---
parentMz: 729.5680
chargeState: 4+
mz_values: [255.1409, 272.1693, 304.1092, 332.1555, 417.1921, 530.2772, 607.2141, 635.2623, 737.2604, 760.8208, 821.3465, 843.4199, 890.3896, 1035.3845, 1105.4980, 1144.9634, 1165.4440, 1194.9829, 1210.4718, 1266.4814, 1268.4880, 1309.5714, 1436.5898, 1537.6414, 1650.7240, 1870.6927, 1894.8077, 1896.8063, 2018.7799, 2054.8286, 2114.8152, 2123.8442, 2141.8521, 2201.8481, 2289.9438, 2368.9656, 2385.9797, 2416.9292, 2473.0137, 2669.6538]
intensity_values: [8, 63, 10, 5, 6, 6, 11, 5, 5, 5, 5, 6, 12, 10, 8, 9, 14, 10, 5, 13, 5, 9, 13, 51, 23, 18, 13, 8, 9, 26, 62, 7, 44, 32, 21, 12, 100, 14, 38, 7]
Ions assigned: 255.14 y2-NH3 | 272.17 y2 | 530.28 b5 | 607.21 int(PFSC(cam)D) | 760.82 y12-NH3²⁺ | 843.42 b8-H2O | 890.39 y14²⁺ | 1105.50 y8 | 1144.96 y18²⁺ | 1436.59 y11 | 1537.64 y12 | 1650.72 y13 | 1894.81 y15 | 2054.83 y16 | 2123.84 y17-H2O | 2141.85 y17 | 2368.97 y19-NH3 | 2385.98 y19 | 2473.01 y20
Best candidate: LLSESPFSC(cam)DELTESDNKRC(cam)C(cam)DPR [almost certain, 99%]
Modified residues: carbamidomethylation on C9, carbamidomethylation on C20 and carbamidomethylation on C21; Chemical formula: C117H187N35O46S3; Calculated monoisotopic mass: 2914.2532 Da; Precursor mass error: -3.5 ppm; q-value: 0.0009; Protein's organism: Mus musculus

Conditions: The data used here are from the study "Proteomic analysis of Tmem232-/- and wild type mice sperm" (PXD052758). Material from Mus musculus was analysed. The study asks how loss of the transmembrane protein TMEM232 causes immotile, malformed sperm and male infertility in mice. Sperm from caudal epididymides of three Tmem232 knockout and three wild-type adult mice were compared by TMT-labelled quantitative proteomics. Conditions of this sample: material: sperm from caudal epididymis; time: 8 weeks old; multiplexed genotypes: Tmem232 knockout and wild type. Digestion enzyme: trypsin. Recorded on timsTOF Pro. Fragments with a clear isotope pattern were recalculated as singly charged ions.